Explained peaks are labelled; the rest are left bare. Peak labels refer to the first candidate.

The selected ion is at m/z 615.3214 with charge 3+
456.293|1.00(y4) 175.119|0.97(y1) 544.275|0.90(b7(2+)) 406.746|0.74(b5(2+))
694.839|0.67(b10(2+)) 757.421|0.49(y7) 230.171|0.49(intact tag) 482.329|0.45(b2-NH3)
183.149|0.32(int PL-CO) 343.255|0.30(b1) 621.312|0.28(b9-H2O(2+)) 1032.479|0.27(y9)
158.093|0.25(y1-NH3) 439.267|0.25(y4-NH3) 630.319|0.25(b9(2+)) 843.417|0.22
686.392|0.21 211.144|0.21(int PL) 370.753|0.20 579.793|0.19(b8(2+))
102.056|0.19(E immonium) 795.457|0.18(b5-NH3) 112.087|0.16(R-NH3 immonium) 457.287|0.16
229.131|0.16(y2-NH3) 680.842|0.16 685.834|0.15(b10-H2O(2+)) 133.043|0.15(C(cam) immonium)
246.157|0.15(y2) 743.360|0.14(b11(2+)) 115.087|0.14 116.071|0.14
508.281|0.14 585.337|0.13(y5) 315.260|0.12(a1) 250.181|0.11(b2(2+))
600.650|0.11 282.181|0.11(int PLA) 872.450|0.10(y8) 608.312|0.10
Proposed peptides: {"[TMT6plex]-LRPTDC[Carbamidomethyl]DATEPLAR": "99%"}
Modified residues: a TMT 6/10/11-plex tag on the N-terminus and carbamidomethylation on C6
Elemental formula: C74[13C]4H131N22[15N]O26S
Calculated mass: 1842.9461 Da
Intensity explained: 86%
Bonds covered: 11 of 13
Measured neutral mass: 1842.942 Da
Cleavage: one end was not made by the enzyme

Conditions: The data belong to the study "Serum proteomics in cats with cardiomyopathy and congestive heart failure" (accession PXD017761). Organism: Felis catus. The proteins underwent trypsin digestion. The mass spectrometer used for acquisition was Q Exactive.